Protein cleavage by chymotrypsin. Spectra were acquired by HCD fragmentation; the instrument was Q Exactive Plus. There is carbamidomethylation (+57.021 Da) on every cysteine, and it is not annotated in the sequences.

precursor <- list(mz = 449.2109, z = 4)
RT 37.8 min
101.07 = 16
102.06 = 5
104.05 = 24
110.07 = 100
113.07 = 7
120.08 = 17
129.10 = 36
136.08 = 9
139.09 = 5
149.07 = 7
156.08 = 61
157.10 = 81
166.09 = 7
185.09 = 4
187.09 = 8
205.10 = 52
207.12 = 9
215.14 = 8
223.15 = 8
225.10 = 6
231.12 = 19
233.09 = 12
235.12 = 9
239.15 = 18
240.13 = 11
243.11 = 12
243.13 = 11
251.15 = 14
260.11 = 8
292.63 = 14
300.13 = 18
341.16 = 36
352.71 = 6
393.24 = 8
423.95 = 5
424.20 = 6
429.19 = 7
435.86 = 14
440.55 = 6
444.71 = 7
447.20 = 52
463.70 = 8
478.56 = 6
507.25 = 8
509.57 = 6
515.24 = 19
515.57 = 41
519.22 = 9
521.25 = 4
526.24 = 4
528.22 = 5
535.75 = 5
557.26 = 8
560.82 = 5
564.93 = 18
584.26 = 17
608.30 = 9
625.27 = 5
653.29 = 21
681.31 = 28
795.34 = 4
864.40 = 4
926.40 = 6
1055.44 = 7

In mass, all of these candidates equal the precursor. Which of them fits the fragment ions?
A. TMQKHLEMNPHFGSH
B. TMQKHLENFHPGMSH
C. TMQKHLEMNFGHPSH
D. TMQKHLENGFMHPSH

A
The b and y ion matches total 19 for A, 12 for B, 16 for C and 12 for D.

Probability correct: 0.99
Interpreted peaks:
* 101.07 = imm Q
* 102.06 = imm E
* 104.05 = imm M
* 110.07 = imm H
* 120.08 = imm F
* 156.08 = y1
* 205.10 = a2
* 207.12 = internal PH-CO
* 215.14 = internal LE-CO
* 223.15 = internal HL-CO
* 225.10 = y2-H2O
* 233.09 = b2
* 235.12 = internal PH
* 243.11 = y2
* 243.13 = internal LE
* 251.15 = internal HL
* 260.11 = internal MQ
* 292.63 = y5++
* 300.13 = y3
* 341.16 = y6++
* 423.95 = y14++++
* 429.19 = y4-H2O
* 435.86 = y11+++
* 444.71 = parent-H2O++++
* 447.20 = y4
* 463.70 = y8++
* 478.56 = y12+++
* 519.22 = y9-H2O++
* 521.25 = y13+++
* 526.24 = internal PHFGS
* 528.22 = y9++
* 557.26 = b9++
* 564.93 = y14+++
* 584.26 = y5
* 608.30 = b5-H2O
* 653.29 = y11++
* 681.31 = y6
* 926.40 = y8
* 1055.44 = y9